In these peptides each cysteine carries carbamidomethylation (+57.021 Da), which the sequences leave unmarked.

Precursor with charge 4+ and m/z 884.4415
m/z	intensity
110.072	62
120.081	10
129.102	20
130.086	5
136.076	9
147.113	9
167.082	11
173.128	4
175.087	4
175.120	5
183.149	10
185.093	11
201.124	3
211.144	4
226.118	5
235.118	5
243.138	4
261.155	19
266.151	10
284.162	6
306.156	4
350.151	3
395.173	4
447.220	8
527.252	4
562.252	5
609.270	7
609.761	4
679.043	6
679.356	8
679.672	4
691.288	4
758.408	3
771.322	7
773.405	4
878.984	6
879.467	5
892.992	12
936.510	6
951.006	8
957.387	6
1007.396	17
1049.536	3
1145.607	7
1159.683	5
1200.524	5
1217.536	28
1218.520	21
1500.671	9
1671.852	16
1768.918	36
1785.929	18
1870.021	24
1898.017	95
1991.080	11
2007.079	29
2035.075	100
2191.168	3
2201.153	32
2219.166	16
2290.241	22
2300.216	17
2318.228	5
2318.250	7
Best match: LEAERFENLREIGNLLHPSVPISNDEDADNK (fairly confident)
Chemical formula: C151H240N44O54
Precursor error: -0.5 ppm
Backbone bonds with an ion: 12 of 30
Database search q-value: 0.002
Protein match: Serine--tRNA ligase, cytoplasmic (Sars1, Q6P799)
Position in protein: 124-154
Protein's organism: Rattus norvegicus
Identified fragments: 110.072 Imm-H, 120.081 Imm-F, 129.102 y1-18, 130.086 y1-17, 147.113 y1, 167.082 int PS-18, 173.128 int IS-28, 183.149 int PI-28, 185.093 int PS, 201.124 int IS, 211.144 int PI, 235.118 int HP, 243.138 b2, 261.155 y2, 266.151 int PSV-18, 284.162 int PSV, 447.220 y4, 562.252 y5, 609.270 y11^2, 691.288 y6, 773.405 b20^3, 1007.396 y9, 1200.524 y11-17, 1217.536 y11, 1500.671 y14, 1671.852 b14, 1870.021 a16, 1898.017 b16, 2007.079 a17, 2035.075 b17, 2191.168 a19, 2201.153 b19-18, 2219.166 b19, 2290.241 a20, 2300.216 b20-18, 2318.228 b20

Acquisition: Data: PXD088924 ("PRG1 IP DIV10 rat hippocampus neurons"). The sample material stems from Rattus norvegicus. Sample details: material: primary hippocampal neurons, immunoprecipitate; time: 10 days in vitro. Cleaved with trypsin. Run on Q Exactive HF-X. The software merged each recognised isotope cluster into one peak at charge 1.